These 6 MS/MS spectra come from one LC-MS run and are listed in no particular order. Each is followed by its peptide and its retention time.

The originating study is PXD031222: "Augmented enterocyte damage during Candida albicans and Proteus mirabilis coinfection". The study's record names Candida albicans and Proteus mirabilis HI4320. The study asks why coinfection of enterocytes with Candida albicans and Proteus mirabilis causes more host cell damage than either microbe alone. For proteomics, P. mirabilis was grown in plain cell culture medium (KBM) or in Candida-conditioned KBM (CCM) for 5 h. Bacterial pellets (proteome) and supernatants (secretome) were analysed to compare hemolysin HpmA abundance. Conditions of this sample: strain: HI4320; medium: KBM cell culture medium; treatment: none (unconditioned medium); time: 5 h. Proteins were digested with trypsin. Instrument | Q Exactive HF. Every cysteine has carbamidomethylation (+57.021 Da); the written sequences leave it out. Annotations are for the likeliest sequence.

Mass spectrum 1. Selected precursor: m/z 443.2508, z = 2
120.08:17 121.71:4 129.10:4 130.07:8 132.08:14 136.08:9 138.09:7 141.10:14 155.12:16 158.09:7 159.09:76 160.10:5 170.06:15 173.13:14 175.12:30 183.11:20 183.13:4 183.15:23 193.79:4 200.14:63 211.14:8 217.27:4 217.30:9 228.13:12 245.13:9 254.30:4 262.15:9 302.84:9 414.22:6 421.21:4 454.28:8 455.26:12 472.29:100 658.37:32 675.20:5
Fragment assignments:
mz,ion
175.12,y1
262.15,y2
472.29,y4
658.37,y5
228.13,b2
158.09,y1-NH3
245.13,y2-NH3
454.28,y4-H2O
455.26,y4-NH3
200.14,a2
183.15,internal PI-CO
211.14,internal PI
159.09,W immonium
Match: NLWPISR
Estimated confidence: 0.98
Retention time: 68.1 min

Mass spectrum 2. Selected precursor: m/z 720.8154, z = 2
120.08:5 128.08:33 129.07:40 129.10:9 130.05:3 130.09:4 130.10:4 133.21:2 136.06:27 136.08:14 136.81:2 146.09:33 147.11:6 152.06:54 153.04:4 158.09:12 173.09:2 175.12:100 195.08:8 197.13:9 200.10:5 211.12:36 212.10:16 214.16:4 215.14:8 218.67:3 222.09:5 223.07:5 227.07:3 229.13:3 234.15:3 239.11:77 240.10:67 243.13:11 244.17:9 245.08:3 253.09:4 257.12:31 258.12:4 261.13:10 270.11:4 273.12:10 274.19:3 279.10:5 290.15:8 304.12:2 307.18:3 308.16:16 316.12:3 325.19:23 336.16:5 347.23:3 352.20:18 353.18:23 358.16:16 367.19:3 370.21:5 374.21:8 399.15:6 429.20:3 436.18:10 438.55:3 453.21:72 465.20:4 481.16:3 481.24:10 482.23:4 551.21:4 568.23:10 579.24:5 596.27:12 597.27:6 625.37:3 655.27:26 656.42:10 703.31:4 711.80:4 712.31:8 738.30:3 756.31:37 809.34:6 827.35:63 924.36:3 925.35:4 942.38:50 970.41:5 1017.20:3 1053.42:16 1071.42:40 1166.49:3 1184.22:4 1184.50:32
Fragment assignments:
mz,ion
175.12,y1
290.15,y2
453.21,y3
568.23,y4
655.27,y5
756.31,y6
827.35,y7
942.38,y8
1071.42,y9
1184.50,y10
257.12,b2
370.21,b3
158.09,y1-NH3
273.12,y2-NH3
436.18,y3-NH3
551.21,y4-NH3
738.30,y6-H2O
809.34,y7-H2O
924.36,y8-H2O
925.35,y8-NH3
1053.42,y9-H2O
1166.49,y10-H2O
239.11,b2-H2O
240.10,b2-NH3
352.20,b3-H2O
353.18,b3-NH3
481.24,b4-H2O
482.23,b4-NH3
596.27,b5-H2O
970.41,b9-H2O
229.13,a2
711.80,parent-H2O^2
173.09,internal AT
215.14,internal IE-CO
227.07,internal ED-H2O
243.13,internal IE
245.08,internal ED
279.10,internal DY
316.12,internal EDA
358.16,internal IED
429.20,internal IEDA
136.08,Y immonium
Match: QQIEDATSDYDR
Estimated confidence: 0.99
Retention time: 29.7 min

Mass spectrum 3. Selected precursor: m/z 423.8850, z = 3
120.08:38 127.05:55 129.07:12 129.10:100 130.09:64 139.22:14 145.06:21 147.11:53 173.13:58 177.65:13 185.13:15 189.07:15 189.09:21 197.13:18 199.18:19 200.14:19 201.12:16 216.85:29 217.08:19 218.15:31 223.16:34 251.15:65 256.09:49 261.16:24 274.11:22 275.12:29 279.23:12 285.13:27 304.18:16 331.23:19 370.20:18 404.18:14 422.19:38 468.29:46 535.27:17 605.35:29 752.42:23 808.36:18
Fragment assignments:
mz,ion
147.11,y1
218.15,y2
331.23,y3
468.29,y4
605.35,y5
752.42,y6
189.07,b2
129.10,y1-H2O
130.09,y1-NH3
200.14,y2-H2O
201.12,y2-NH3
256.09,internal GSE-H2O
274.11,internal GSE
422.19,internal FHH
120.08,F immonium
Match: MGSEIFHHLAK
Estimated confidence: 0.99
Retention time: 41.6 min

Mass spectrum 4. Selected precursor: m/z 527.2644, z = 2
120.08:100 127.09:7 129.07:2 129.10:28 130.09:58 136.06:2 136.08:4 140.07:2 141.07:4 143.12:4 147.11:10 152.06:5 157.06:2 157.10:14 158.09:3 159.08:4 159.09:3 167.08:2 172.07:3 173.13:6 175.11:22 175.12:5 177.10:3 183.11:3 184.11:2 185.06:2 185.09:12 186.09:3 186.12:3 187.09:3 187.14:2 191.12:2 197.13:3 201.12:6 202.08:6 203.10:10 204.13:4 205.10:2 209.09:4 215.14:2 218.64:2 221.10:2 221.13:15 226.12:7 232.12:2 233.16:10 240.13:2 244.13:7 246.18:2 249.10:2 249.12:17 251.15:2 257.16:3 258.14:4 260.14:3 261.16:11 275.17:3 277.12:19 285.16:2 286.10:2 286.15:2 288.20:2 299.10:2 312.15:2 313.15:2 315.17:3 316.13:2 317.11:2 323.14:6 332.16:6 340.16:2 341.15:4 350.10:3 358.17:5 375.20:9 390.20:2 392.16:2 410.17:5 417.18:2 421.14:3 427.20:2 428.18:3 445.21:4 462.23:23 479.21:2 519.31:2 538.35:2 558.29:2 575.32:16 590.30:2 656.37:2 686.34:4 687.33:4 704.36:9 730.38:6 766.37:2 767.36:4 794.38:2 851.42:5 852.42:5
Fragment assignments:
mz,ion
147.11,y1
261.16,y2
375.20,y3
462.23,y4
575.32,y5
704.36,y6
851.42,y7
203.10,b2
479.21,b4
129.10,y1-H2O
130.09,y1-NH3
244.13,y2-NH3
358.17,y3-NH3
445.21,y4-NH3
558.29,y5-NH3
686.34,y6-H2O
687.33,y6-NH3
185.09,b2-H2O
332.16,b3-H2O
175.11,a2
173.13,internal IS-CO
183.11,internal IS-H2O
201.12,internal IS
202.08,internal SN
221.13,internal TF-CO
249.12,internal TF
277.12,internal FE
315.17,internal ISN
316.13,internal SNN
390.20,internal FEI
120.08,F immonium
Match: TTFEISNNK
Estimated confidence: 0.99
Retention time: 28.7 min

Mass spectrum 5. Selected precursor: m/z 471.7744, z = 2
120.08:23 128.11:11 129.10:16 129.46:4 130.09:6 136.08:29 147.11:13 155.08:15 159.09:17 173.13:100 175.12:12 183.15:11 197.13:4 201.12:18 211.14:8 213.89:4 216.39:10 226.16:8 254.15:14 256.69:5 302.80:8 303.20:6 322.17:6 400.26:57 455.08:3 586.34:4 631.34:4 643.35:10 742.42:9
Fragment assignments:
mz,ion
147.11,y1
303.20,y3
400.26,y4
586.34,y5
643.35,y6
742.42,y7
201.12,b2
129.10,y1-H2O
130.09,y1-NH3
173.13,a2
155.08,internal PG
254.15,internal PGV
159.09,W immonium
Match: SIVGWPGVK
Estimated confidence: 0.99
Retention time: 70.3 min

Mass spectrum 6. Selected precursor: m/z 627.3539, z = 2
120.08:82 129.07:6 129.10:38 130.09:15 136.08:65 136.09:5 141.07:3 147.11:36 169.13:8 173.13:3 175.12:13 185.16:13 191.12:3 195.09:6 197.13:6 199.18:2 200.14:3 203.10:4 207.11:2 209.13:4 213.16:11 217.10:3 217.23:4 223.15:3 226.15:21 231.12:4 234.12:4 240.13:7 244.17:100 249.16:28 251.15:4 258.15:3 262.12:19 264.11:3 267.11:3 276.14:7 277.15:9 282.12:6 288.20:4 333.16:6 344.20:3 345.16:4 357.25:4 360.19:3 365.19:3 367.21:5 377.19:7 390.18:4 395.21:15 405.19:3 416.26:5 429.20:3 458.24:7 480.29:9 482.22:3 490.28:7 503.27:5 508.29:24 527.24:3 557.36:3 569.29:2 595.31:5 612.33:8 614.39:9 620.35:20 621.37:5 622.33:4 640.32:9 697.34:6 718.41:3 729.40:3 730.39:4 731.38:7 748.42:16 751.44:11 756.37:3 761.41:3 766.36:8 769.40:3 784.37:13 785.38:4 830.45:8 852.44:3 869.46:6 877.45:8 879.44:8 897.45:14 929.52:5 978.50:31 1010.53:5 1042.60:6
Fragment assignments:
mz,ion
147.11,y1
244.17,y2
357.25,y3
557.36,y5
614.39,y6
751.44,y7
129.07,b2
276.14,b3
390.18,b4
503.27,b5
640.32,b6
697.34,b7
784.37,b8
897.45,b9
1010.53,b10
129.10,y1-H2O
130.09,y1-NH3
226.15,y2-H2O
766.36,b8-H2O
879.44,b9-H2O
612.33,a6
756.37,a8
869.46,a9
240.13,internal GSL-H2O
258.15,internal GSL
264.11,internal HGS-H2O
282.12,internal HGS
333.16,internal AFN
395.21,internal LHGS
120.08,F immonium
Match: GAFNLHGSLLPK
Estimated confidence: 0.99
Retention time: 67.3 min